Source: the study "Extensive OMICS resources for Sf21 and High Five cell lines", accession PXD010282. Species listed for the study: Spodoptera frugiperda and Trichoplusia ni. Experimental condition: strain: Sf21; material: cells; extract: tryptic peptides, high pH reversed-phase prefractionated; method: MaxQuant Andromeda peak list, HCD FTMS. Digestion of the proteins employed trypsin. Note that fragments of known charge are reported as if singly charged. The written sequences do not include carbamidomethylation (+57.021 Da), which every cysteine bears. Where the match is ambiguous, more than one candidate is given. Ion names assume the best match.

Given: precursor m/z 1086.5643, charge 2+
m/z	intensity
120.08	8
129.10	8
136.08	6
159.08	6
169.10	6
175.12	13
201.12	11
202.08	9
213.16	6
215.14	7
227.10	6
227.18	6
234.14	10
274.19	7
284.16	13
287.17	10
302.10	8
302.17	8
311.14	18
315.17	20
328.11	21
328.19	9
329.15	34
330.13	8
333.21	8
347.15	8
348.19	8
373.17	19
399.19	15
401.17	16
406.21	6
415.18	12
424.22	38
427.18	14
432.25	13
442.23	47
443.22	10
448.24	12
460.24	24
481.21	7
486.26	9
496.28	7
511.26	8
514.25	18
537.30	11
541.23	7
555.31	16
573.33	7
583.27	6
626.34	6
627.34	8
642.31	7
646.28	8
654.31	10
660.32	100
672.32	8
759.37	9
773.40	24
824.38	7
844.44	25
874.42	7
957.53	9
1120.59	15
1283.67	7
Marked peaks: y2 at 234.14; y3 at 333.21; y4 at 448.24; y6 at 660.32; y7 at 773.40; y8 at 844.44; y9 at 957.53; y10 at 1120.59; b2 at 201.12; b4 at 315.17; y1-H2O at 129.10; y6-H2O at 642.31; b8-NH3 at 759.37; a4 at 287.17; internal-SGG at 202.08; internal-PDD at 328.11; internal-YIA at 348.19; internal-PDDV at 427.18; internal-YYIA at 511.26; imm. F at 120.08; imm. Y at 136.08
ID: ISGGLSNFLYYIALPDDVSK, 99%
Elemental formula: C101H154N22O31; Precursor error: -0.5 ppm; Matched intensity: 40%; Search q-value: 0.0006; Neutral mass: 2171.114 Da; Residues the ladder does not order: I1-S2, L5-Y10, P15-D16, S19-K20